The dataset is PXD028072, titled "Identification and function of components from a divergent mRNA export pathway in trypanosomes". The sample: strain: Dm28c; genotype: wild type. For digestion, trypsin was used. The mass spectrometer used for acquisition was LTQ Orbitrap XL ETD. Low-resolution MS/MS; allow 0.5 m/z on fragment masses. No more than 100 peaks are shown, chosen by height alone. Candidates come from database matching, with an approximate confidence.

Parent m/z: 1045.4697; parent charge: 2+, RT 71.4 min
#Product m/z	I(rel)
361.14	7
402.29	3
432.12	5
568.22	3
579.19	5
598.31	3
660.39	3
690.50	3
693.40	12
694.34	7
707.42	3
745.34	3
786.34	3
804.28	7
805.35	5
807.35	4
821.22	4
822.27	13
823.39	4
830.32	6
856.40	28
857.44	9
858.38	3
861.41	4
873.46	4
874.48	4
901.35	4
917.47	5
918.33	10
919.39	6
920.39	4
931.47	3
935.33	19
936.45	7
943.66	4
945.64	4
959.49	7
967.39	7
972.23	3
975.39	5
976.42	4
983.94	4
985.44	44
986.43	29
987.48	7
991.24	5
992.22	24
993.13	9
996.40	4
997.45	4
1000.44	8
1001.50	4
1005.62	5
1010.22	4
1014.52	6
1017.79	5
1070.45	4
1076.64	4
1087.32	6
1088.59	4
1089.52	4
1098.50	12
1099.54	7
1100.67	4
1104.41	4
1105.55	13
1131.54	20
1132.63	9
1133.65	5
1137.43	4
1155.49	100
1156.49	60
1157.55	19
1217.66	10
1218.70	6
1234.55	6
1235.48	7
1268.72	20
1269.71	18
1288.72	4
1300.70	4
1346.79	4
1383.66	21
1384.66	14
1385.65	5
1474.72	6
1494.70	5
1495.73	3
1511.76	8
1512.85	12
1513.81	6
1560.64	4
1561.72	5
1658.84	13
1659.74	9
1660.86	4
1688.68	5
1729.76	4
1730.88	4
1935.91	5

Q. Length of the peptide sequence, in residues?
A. It contains 17 residues.

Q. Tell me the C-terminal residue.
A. H, histidine.

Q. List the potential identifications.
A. NDMAFQDIGIEYYQFVH
P(correct): 99%
Next best: none close

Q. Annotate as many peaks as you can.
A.
361.14: b3
402.29: y3
432.12: b4
579.19: b5
693.40: y5
694.34: y5 M+1
707.42: b6
804.28: b7-H2O
822.27: b7
823.39: b7 M+1
856.40: y6
857.44: y6 M+1
917.47: b8-H2O
918.33: b8-NH3
919.39: b8-NH3 M+1
935.33: b8
936.45: b8 M+1
967.39: y7-H2O
975.39: b9-NH3
985.44: y7
986.43: y7 M+1
992.22: b9
993.13: b9 M+1
1088.59: b10-NH3
1098.50: y8
1099.54: y8 M+1
1105.55: b10
1137.43: y9-H2O
1155.49: y9
1156.49: y9 M+1
1217.66: b11-NH3
1218.70: b11-NH3 M+1
1234.55: b11
1268.72: y10
1269.71: y10 M+1
1383.66: y11
1384.66: y11 M+1
1494.70: y12-NH3
1495.73: y12-NH3 M+1
1511.76: y12
1560.64: b13
1561.72: b13 M+1
1658.84: y13
1659.74: y13 M+1
1688.68: b14
1729.76: y14
1730.88: y14 M+1